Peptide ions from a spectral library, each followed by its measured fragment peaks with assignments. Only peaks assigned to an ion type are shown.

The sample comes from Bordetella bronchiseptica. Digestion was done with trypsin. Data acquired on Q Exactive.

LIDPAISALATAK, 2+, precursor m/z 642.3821
[
- 129.103[0.183] <y1-H2O>
- 147.113[0.179] <y1>
- 199.180[1.000] <a2>
- 227.175[0.277] <b2>
- 282.183[0.157] <int. PAI>
- 284.124[0.316] <int. DPA>
- 319.198[0.096] <y3>
- 342.203[0.119] <b3>
- 661.387[0.281] <y7>
- 774.476[0.177] <y8>
- 845.503[0.132] <y9>
- 942.559[0.237] <y10>
- 1057.583[0.181] <y11>
]
Conf.: 99%